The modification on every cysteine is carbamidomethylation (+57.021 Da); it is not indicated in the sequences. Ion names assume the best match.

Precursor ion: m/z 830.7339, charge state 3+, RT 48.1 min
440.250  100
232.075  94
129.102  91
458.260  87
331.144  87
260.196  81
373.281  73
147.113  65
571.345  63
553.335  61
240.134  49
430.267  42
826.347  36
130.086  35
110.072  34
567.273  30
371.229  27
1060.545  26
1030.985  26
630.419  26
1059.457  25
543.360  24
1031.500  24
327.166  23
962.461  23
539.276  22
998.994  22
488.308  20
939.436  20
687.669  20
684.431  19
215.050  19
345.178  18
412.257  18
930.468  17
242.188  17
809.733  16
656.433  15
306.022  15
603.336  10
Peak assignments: y1 = 147.113, y2 = 260.196, y3 = 373.281, y4 = 488.308, y5 = 603.336, y9 = 1060.545, y17^2 = 962.461, y18^2 = 1030.985, b2 = 232.075, b3 = 331.144, b5 = 567.273, b8 = 826.347, b9 = 939.436, b19^2 = 1059.457, y1-H2O = 129.102, y1-NH3 = 130.086, y2-H2O = 242.188, y17-CH4SO^2 = 930.468, y18-CH4SO^2 = 998.994, a5 = 539.276, Imm-H = 110.072
Peptide: ACVVHGSDLKDM(ox)TSEQLDDILK (prob. 99%)
Formula: C103H172N28O39S2 | Theoretical neutral mass: 2489.1778 Da | Intensity explained: 56% | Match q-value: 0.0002 | Organism: Homo sapiens | Neutral mass: 2489.180 Da

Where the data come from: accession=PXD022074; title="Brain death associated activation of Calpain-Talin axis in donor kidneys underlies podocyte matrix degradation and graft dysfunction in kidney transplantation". Origin (species): Homo sapiens. Recorded for this sample: run type: fraction series; material: kidney cortex biopsy, pooled; fraction: gel slice 08. Proteolysis: trypsin. Measurements were performed with Q Exactive HF as the instrument.